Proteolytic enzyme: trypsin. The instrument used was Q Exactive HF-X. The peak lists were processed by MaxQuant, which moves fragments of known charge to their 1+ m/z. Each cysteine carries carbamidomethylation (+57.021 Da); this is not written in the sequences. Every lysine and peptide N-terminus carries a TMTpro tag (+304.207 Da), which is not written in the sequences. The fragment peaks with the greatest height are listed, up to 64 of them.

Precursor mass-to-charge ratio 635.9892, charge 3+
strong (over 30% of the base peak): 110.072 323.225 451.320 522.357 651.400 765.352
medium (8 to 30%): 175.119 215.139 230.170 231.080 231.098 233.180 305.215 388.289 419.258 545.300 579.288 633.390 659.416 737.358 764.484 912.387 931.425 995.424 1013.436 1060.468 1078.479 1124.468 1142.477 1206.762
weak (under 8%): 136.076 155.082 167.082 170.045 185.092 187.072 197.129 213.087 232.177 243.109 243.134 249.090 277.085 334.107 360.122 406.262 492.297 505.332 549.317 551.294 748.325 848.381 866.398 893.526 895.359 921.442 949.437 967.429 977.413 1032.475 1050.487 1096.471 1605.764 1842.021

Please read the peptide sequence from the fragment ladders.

Neutral mass 1904.946 Da (precursor m/z 635.9892, 3+).

y-ion ladder, read starting at the C-terminus, from H2O plus a proton (19.018):
y1 451.320: +432.302 = K(+304.21)
y2 522.357: +71.037 = A
y3 651.400: +129.043 = E
y4 764.484: +113.084 = L/I
y5 893.526: +129.042 = E
Remaining mass between the last y ion and MH+: 1012.43 = an open gap

b series, read from the N-terminus, starting from a proton (1.007):
b1 419.258: +418.251 = N with the terminal +304.21
b2 579.288: +160.030 = C(+57.02)
b 765.352: +186.064 = a gap consistent with W, or A + D, or E + G
b 912.387: +147.035 = M(+15.99)
b 1013.436: +101.049 = T
b 1142.477: +129.041 = E

That gives NC{186.064}M[Oxidation]TELEAK; these steps do not settle the rest. Leu and Ile weigh the same, so both are written L.

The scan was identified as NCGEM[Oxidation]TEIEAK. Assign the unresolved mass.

GE weighs 186.064, for the gap of 186.064.
Total: 1904.947 Da calculated, 1904.946 Da from the precursor.

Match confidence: 0.99
Ions assigned:
187.072,int. GE
213.087,int. TE-H2O
215.139,int. EI-CO
231.080,int. M[Oxidation]T-H2O
231.098,int. TE
243.134,int. EI
249.090,int. M[Oxidation]T
277.085,int. EM[Oxidation]
305.215,tag ion
334.107,int. GEM[Oxidation]
419.258,b1
451.320,y1
505.332,y2-NH3
522.357,y2
551.294,a2
579.288,b2
633.390,y3-H2O
651.400,y3
737.358,a4
748.325,b4-NH3
764.484,y4
765.352,b4
893.526,y5
895.359,b5-NH3
912.387,b5
949.437,b6-CH4SO
995.424,b6-H2O
1013.436,b6
1078.479,b7-CH4SO
1124.468,b7-H2O
1142.477,b7